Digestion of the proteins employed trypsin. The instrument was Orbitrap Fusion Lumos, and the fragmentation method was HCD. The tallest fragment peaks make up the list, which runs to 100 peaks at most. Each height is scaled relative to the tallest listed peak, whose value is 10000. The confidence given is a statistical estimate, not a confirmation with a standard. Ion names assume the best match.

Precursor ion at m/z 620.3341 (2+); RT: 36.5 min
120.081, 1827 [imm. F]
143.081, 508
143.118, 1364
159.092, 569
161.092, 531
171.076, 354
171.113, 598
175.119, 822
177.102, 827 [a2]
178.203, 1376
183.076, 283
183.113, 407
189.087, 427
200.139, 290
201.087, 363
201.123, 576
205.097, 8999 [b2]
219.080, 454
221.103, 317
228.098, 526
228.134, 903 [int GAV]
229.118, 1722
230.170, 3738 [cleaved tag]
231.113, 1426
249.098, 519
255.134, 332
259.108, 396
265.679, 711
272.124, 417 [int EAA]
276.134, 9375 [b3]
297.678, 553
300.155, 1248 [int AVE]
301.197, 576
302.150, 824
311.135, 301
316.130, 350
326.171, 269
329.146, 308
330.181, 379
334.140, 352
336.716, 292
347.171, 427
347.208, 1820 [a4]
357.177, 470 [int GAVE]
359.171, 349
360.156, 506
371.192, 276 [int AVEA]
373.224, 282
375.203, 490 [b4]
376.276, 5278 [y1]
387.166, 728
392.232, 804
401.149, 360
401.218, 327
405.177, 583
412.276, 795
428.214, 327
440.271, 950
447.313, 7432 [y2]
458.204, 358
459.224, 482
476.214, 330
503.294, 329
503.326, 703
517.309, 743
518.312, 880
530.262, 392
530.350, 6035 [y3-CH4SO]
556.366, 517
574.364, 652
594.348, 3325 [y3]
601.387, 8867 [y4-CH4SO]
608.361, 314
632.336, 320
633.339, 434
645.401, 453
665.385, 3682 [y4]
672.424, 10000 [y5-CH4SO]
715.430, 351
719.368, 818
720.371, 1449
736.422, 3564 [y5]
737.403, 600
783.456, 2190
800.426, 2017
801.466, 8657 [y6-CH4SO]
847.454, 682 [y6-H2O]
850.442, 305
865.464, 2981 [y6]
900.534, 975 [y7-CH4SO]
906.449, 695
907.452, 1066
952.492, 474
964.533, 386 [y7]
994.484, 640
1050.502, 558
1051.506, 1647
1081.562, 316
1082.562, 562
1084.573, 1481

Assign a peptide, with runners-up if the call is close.
FGAVEAAM[Oxidation]AK[TMT6plex]
How sure: confident